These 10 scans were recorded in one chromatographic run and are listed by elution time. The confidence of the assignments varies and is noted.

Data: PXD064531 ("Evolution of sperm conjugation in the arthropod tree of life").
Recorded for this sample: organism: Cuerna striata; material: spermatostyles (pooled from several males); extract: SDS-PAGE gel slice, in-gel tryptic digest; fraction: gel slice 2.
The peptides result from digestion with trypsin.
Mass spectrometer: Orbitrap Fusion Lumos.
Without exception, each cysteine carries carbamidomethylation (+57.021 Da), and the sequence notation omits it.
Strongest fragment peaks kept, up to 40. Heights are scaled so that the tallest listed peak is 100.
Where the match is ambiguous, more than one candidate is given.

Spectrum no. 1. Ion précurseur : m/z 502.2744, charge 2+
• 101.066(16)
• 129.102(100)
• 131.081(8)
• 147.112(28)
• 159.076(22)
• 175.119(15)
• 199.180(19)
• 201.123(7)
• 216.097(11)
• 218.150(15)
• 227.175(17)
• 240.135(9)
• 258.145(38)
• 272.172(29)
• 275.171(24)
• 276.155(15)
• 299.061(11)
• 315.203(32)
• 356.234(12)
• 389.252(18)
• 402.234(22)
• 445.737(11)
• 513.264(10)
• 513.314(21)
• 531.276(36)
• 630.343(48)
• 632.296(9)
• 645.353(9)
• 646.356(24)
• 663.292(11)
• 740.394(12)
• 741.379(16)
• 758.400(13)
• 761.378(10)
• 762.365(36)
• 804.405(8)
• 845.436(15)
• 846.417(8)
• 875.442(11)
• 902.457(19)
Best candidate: KALEDVNSK (good, 85%)
Calculated mass: 1002.5346 Da | Mass error: -0.3 ppm | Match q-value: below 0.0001 | Order taken from the database: L3-S8
Assignments:
• 101.066(16) (?)
• 129.102(100) (y1-H2O)
• 131.081(8) (?)
• 147.112(28) (y1)
• 159.076(22) (?)
• 175.119(15) (?)
• 199.180(19) (?)
• 201.123(7) (?)
• 216.097(11) (?)
• 218.150(15) (?)
• 227.175(17) (?)
• 240.135(9) (?)
• 258.145(38) (?)
• 272.172(29) (?)
• 275.171(24) (?)
• 276.155(15) (?)
• 299.061(11) (?)
• 315.203(32) (?)
• 356.234(12) (?)
• 389.252(18) (?)
• 402.234(22) (?)
• 445.737(11) (?)
• 513.264(10) (?)
• 513.314(21) (?)
• 531.276(36) (?)
• 630.343(48) (?)
• 632.296(9) (?)
• 645.353(9) (?)
• 646.356(24) (?)
• 663.292(11) (?)
• 740.394(12) (?)
• 741.379(16) (?)
• 758.400(13) (?)
• 761.378(10) (?)
• 762.365(36) (?)
• 804.405(8) (y7)
• 845.436(15) (?)
• 846.417(8) (?)
• 875.442(11) (y8)
• 902.457(19) (?)

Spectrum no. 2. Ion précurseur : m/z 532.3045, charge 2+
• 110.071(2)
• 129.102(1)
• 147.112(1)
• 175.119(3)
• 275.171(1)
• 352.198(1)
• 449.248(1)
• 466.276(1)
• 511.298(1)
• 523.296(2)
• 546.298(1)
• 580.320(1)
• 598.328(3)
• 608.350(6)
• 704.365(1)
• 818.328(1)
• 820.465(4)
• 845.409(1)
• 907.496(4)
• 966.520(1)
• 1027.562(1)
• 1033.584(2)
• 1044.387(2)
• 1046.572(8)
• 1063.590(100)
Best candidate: RSSFLGLQR (good, 90%)
Calculated mass: 1062.5934 Da | Mass error: +1.0 ppm | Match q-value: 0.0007 | Order taken from the database: S3-Q8
Assignments:
• 110.071(2) (?)
• 129.102(1) (?)
• 147.112(1) (?)
• 175.119(3) (y1)
• 275.171(1) (?)
• 352.198(1) (?)
• 449.248(1) (?)
• 466.276(1) (?)
• 511.298(1) (?)
• 523.296(2) (prec-H2O²⁺)
• 546.298(1) (?)
• 580.320(1) (?)
• 598.328(3) (?)
• 608.350(6) (?)
• 704.365(1) (?)
• 818.328(1) (?)
• 820.465(4) (y7)
• 845.409(1) (?)
• 907.496(4) (y8)
• 966.520(1) (?)
• 1027.562(1) (?)
• 1033.584(2) (?)
• 1044.387(2) (?)
• 1046.572(8) (?)
• 1063.590(100) (?)

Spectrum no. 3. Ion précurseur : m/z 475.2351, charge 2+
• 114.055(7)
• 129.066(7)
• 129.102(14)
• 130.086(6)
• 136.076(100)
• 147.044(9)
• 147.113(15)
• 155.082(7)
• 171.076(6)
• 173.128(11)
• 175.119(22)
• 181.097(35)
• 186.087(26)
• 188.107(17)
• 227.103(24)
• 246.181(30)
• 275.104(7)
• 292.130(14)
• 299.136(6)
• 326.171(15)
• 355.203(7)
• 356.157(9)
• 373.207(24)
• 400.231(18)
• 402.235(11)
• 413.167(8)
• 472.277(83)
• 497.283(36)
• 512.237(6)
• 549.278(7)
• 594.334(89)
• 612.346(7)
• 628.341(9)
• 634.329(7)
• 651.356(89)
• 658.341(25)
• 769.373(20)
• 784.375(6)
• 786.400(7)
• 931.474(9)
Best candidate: YQADPEVK (firm, 99%)
Calculated mass: 948.4553 Da | Mass error: +0.4 ppm | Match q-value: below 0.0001 | Order taken from the database: A3-D4, P5-E6
Assignments:
• 114.055(7) (?)
• 129.066(7) (?)
• 129.102(14) (y1-H2O)
• 130.086(6) (y1-NH3)
• 136.076(100) (imm Y)
• 147.044(9) (?)
• 147.113(15) (y1)
• 155.082(7) (?)
• 171.076(6) (?)
• 173.128(11) (?)
• 175.119(22) (?)
• 181.097(35) (?)
• 186.087(26) (?)
• 188.107(17) (?)
• 227.103(24) (?)
• 246.181(30) (y2)
• 275.104(7) (b2-NH3)
• 292.130(14) (b2)
• 299.136(6) (?)
• 326.171(15) (int PEV)
• 355.203(7) (?)
• 356.157(9) (?)
• 373.207(24) (?)
• 400.231(18) (?)
• 402.235(11) (?)
• 413.167(8) (int ADPE)
• 472.277(83) (y4)
• 497.283(36) (?)
• 512.237(6) (?)
• 549.278(7) (?)
• 594.334(89) (?)
• 612.346(7) (?)
• 628.341(9) (?)
• 634.329(7) (?)
• 651.356(89) (?)
• 658.341(25) (y6)
• 769.373(20) (y7-NH3)
• 784.375(6) (?)
• 786.400(7) (y7)
• 931.474(9) (?)

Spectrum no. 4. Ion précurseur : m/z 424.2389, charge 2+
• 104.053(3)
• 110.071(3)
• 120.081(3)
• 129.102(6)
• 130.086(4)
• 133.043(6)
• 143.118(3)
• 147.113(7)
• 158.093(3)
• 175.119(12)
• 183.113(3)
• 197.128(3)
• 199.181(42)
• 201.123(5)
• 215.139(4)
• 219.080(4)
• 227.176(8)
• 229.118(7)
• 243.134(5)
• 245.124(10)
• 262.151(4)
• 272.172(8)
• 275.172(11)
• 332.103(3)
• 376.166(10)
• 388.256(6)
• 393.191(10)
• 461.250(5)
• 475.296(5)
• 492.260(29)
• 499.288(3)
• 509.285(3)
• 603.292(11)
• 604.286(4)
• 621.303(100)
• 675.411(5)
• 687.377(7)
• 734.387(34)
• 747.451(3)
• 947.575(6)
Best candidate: IIEVMSR (firm, 99%)
Calculated mass: 846.4633 Da | Mass error: -0.1 ppm | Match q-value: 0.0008 | Order taken from the database: none
Assignments:
• 104.053(3) (imm M)
• 110.071(3) (?)
• 120.081(3) (?)
• 129.102(6) (?)
• 130.086(4) (?)
• 133.043(6) (?)
• 143.118(3) (?)
• 147.113(7) (?)
• 158.093(3) (y1-NH3)
• 175.119(12) (y1)
• 183.113(3) (?)
• 197.128(3) (?)
• 199.181(42) (a2)
• 201.123(5) (int EV-CO)
• 215.139(4) (int IE-CO)
• 219.080(4) (int MS)
• 227.176(8) (b2)
• 229.118(7) (int EV)
• 243.134(5) (int IE)
• 245.124(10) (y2-NH3)
• 262.151(4) (y2)
• 272.172(8) (?)
• 275.172(11) (?)
• 332.103(3) (?)
• 376.166(10) (y3-NH3)
• 388.256(6) (?)
• 393.191(10) (y3)
• 461.250(5) (?)
• 475.296(5) (?)
• 492.260(29) (y4)
• 499.288(3) (?)
• 509.285(3) (?)
• 603.292(11) (y5-H2O)
• 604.286(4) (?)
• 621.303(100) (y5)
• 675.411(5) (?)
• 687.377(7) (?)
• 734.387(34) (y6)
• 747.451(3) (?)
• 947.575(6) (?)

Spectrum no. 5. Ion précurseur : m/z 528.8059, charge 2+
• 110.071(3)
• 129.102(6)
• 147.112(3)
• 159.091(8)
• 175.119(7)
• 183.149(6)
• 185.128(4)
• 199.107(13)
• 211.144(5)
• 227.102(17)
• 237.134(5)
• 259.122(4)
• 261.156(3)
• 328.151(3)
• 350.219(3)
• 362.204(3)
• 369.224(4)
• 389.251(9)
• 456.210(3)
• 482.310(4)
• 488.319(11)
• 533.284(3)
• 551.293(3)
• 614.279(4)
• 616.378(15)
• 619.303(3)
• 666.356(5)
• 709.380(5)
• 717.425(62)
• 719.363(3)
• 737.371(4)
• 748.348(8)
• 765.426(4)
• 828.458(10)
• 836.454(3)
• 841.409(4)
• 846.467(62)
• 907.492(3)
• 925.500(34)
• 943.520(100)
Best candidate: LPETQVTLR (firm, 99%)
Calculated mass: 1055.5975 Da | Mass error: -0.2 ppm | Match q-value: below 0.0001 | Order taken from the database: T7-L8
Assignments:
• 110.071(3) (?)
• 129.102(6) (?)
• 147.112(3) (?)
• 159.091(8) (?)
• 175.119(7) (y1)
• 183.149(6) (a2)
• 185.128(4) (?)
• 199.107(13) (int PE-CO)
• 211.144(5) (b2)
• 227.102(17) (int PE)
• 237.134(5) (?)
• 259.122(4) (?)
• 261.156(3) (?)
• 328.151(3) (int PET)
• 350.219(3) (?)
• 362.204(3) (?)
• 369.224(4) (?)
• 389.251(9) (y3)
• 456.210(3) (int PETQ)
• 482.310(4) (?)
• 488.319(11) (y4)
• 533.284(3) (?)
• 551.293(3) (?)
• 614.279(4) (?)
• 616.378(15) (y5)
• 619.303(3) (?)
• 666.356(5) (?)
• 709.380(5) (?)
• 717.425(62) (y6)
• 719.363(3) (?)
• 737.371(4) (?)
• 748.348(8) (?)
• 765.426(4) (?)
• 828.458(10) (y7-H2O)
• 836.454(3) (?)
• 841.409(4) (?)
• 846.467(62) (y7)
• 907.492(3) (?)
• 925.500(34) (?)
• 943.520(100) (y8)

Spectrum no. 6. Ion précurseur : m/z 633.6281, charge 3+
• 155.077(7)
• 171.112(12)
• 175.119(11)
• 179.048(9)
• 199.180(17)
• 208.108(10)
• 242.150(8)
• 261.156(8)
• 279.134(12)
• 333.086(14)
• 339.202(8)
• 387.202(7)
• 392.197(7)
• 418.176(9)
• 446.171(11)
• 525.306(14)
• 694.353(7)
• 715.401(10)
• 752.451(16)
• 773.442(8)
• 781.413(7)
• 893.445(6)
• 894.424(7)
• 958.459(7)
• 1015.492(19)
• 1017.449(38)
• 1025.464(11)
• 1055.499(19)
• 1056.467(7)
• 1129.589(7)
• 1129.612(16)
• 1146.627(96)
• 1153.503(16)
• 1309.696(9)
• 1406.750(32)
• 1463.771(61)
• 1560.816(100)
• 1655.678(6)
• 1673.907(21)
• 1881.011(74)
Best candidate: LLQDDVCHDGAWVENK (tentative, 60%)
Assignments:
• 155.077(7) (?)
• 171.112(12) (?)
• 175.119(11) (?)
• 179.048(9) (?)
• 199.180(17) (a2)
• 208.108(10) (?)
• 242.150(8) (?)
• 261.156(8) (y2)
• 279.134(12) (?)
• 333.086(14) (?)
• 339.202(8) (?)
• 387.202(7) (?)
• 392.197(7) (?)
• 418.176(9) (?)
• 446.171(11) (?)
• 525.306(14) (?)
• 694.353(7) (?)
• 715.401(10) (?)
• 752.451(16) (?)
• 773.442(8) (?)
• 781.413(7) (?)
• 893.445(6) (?)
• 894.424(7) (?)
• 958.459(7) (?)
• 1015.492(19) (?)
• 1017.449(38) (?)
• 1025.464(11) (?)
• 1055.499(19) (y9)
• 1056.467(7) (?)
• 1129.589(7) (?)
• 1129.612(16) (?)
• 1146.627(96) (?)
• 1153.503(16) (b10)
• 1309.696(9) (?)
• 1406.750(32) (?)
• 1463.771(61) (?)
• 1560.816(100) (?)
• 1655.678(6) (y14-NH3)
• 1673.907(21) (?)
• 1881.011(74) (?)

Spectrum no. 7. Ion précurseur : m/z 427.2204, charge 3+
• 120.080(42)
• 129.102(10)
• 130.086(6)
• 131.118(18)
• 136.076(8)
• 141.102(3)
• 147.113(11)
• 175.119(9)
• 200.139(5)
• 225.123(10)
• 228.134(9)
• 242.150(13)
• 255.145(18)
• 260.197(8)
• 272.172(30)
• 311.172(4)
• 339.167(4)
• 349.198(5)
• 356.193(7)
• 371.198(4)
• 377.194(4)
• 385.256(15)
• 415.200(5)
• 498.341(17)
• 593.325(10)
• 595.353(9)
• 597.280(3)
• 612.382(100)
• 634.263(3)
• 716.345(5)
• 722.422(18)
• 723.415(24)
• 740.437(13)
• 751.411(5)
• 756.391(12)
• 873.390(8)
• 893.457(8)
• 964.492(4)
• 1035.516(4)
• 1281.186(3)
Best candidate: FPAAHYGFELK (firm, 99%)
Calculated mass: 1278.6397 Da | Mass error: -0.3 ppm | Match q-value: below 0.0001 | Order taken from the database: F1-P2, G7-E9
Assignments:
• 120.080(42) (imm F)
• 129.102(10) (y1-H2O)
• 130.086(6) (y1-NH3)
• 131.118(18) (?)
• 136.076(8) (imm Y)
• 141.102(3) (?)
• 147.113(11) (y1)
• 175.119(9) (?)
• 200.139(5) (?)
• 225.123(10) (?)
• 228.134(9) (?)
• 242.150(13) (?)
• 255.145(18) (?)
• 260.197(8) (y2)
• 272.172(30) (?)
• 311.172(4) (?)
• 339.167(4) (?)
• 349.198(5) (?)
• 356.193(7) (?)
• 371.198(4) (?)
• 377.194(4) (int PAAH)
• 385.256(15) (?)
• 415.200(5) (?)
• 498.341(17) (?)
• 593.325(10) (y5)
• 595.353(9) (?)
• 597.280(3) (int PAAHYG)
• 612.382(100) (?)
• 634.263(3) (?)
• 716.345(5) (?)
• 722.422(18) (?)
• 723.415(24) (?)
• 740.437(13) (?)
• 751.411(5) (?)
• 756.391(12) (y6)
• 873.390(8) (b8-H2O)
• 893.457(8) (y7)
• 964.492(4) (y8)
• 1035.516(4) (y9)
• 1281.186(3) (?)

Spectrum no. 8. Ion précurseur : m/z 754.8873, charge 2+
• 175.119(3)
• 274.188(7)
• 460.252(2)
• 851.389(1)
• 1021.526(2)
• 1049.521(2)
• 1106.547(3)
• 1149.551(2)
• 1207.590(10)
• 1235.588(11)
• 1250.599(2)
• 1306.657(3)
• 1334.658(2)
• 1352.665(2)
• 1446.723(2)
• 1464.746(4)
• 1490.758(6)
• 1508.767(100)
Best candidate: LSAALSYQEELER (tentative, 50%)
Assignments:
• 175.119(3) (y1)
• 274.188(7) (?)
• 460.252(2) (?)
• 851.389(1) (?)
• 1021.526(2) (?)
• 1049.521(2) (?)
• 1106.547(3) (?)
• 1149.551(2) (y9-NH3)
• 1207.590(10) (?)
• 1235.588(11) (?)
• 1250.599(2) (?)
• 1306.657(3) (a12)
• 1334.658(2) (b12)
• 1352.665(2) (?)
• 1446.723(2) (?)
• 1464.746(4) (?)
• 1490.758(6) (?)
• 1508.767(100) (prec)

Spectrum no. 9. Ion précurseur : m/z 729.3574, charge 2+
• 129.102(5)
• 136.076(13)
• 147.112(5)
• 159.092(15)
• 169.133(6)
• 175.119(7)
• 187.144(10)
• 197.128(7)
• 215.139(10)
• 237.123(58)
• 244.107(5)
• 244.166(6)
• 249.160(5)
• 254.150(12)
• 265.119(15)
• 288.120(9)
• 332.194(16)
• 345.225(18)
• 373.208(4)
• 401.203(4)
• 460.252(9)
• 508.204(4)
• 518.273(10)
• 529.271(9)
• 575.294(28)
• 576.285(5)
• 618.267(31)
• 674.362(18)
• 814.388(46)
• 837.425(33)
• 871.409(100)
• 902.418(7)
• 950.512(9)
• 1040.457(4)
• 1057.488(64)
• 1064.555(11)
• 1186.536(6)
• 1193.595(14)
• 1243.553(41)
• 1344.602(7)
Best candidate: TYENIYVGWGQK (firm, 99%)
Calculated mass: 1456.6987 Da | Mass error: +1.1 ppm | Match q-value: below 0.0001 | Order taken from the database: T1-Y2, G10-Q11
Assignments:
• 129.102(5) (y1-H2O)
• 136.076(13) (imm Y)
• 147.112(5) (y1)
• 159.092(15) (imm W)
• 169.133(6) (?)
• 175.119(7) (?)
• 187.144(10) (?)
• 197.128(7) (?)
• 215.139(10) (?)
• 237.123(58) (a2)
• 244.107(5) (?)
• 244.166(6) (?)
• 249.160(5) (?)
• 254.150(12) (?)
• 265.119(15) (b2)
• 288.120(9) (?)
• 332.194(16) (y3)
• 345.225(18) (?)
• 373.208(4) (?)
• 401.203(4) (?)
• 460.252(9) (?)
• 508.204(4) (b4)
• 518.273(10) (y4)
• 529.271(9) (?)
• 575.294(28) (y5)
• 576.285(5) (?)
• 618.267(31) (?)
• 674.362(18) (y6)
• 814.388(46) (?)
• 837.425(33) (y7)
• 871.409(100) (?)
• 902.418(7) (?)
• 950.512(9) (y8)
• 1040.457(4) (?)
• 1057.488(64) (?)
• 1064.555(11) (y9)
• 1186.536(6) (?)
• 1193.595(14) (y10)
• 1243.553(41) (?)
• 1344.602(7) (?)

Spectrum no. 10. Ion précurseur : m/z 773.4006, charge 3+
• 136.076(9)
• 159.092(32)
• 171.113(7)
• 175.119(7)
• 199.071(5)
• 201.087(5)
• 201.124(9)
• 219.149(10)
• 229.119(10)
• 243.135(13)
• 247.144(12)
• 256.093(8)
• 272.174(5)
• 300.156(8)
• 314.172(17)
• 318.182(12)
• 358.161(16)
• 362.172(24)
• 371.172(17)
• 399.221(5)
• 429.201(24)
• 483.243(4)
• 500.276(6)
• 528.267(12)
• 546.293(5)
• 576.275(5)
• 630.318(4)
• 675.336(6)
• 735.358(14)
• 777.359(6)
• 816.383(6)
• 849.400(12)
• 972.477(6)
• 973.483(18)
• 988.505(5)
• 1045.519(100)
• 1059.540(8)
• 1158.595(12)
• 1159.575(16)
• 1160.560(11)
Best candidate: YNNKPMLGLEVALDESHFLK (tentative, 60%)
Assignments:
• 136.076(9) (imm Y)
• 159.092(32) (?)
• 171.113(7) (?)
• 175.119(7) (?)
• 199.071(5) (?)
• 201.087(5) (?)
• 201.124(9) (?)
• 219.149(10) (?)
• 229.119(10) (?)
• 243.135(13) (?)
• 247.144(12) (?)
• 256.093(8) (?)
• 272.174(5) (?)
• 300.156(8) (?)
• 314.172(17) (?)
• 318.182(12) (?)
• 358.161(16) (?)
• 362.172(24) (?)
• 371.172(17) (?)
• 399.221(5) (?)
• 429.201(24) (y7-H2O²⁺)
• 483.243(4) (?)
• 500.276(6) (?)
• 528.267(12) (?)
• 546.293(5) (?)
• 576.275(5) (?)
• 630.318(4) (b11²⁺)
• 675.336(6) (?)
• 735.358(14) (?)
• 777.359(6) (?)
• 816.383(6) (?)
• 849.400(12) (?)
• 972.477(6) (?)
• 973.483(18) (?)
• 988.505(5) (y8)
• 1045.519(100) (?)
• 1059.540(8) (y9)
• 1158.595(12) (y10)
• 1159.575(16) (prec²⁺)
• 1160.560(11) (b10)